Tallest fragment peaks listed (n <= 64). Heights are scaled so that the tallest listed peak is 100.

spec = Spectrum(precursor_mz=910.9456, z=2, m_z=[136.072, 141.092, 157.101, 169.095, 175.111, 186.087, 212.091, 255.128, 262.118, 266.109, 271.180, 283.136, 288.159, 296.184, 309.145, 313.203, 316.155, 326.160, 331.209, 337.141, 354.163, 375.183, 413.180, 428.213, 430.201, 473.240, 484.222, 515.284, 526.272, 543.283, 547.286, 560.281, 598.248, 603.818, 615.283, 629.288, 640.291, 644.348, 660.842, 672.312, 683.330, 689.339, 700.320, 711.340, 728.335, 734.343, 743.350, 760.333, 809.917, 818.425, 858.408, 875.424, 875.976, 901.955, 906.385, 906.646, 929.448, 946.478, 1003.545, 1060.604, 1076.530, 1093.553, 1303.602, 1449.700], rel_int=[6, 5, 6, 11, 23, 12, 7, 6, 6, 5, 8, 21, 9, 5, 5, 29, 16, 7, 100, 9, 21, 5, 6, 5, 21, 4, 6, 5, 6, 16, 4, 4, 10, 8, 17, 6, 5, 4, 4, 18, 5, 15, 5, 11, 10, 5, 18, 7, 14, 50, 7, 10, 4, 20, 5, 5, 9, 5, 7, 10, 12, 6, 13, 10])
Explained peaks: 331.209: y(2), 689.339: y(5), 946.478: y(7), 1093.553: y(8), 547.286: y(8)²⁺, 603.818: y(9)²⁺, 660.842: y(10)²⁺, 734.343: y(11)²⁺, 818.425: y(13)²⁺, 186.087: b(2), 283.136: b(3), 615.283: b(6), 875.424: b(8), 313.203: y(2)-H2O, 672.312: y(5)-NH3, 743.350: y(6)-NH3, 929.448: y(7)-NH3, 1076.530: y(8)-NH3, 1303.602: y(10)-NH3, 1449.700: y(11)-H2O, 809.917: y(13)-NH3²⁺, 266.109: b(3)-NH3, 337.141: b(4)-NH3, 484.222: b(5)-NH3, 598.248: b(6)-NH3, 711.340: b(7)-NH3, 858.408: b(8)-NH3, 901.955: precursor-H2O²⁺, 169.095: int(PA), 262.118: int(FN), 430.201: int(NPAF), 543.283: int(PAFNL)
Rank 1: ANPAFNLFWAGWDRR
Match probability: 0.99
Other possibilities: none
PTMs: none; Chemical formula: C86H117N25O20; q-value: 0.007; Organism: Achromobacter lyticus

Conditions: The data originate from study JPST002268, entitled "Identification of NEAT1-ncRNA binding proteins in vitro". The biological material was derived from Homo sapiens. Proteolytic enzyme: trypsin.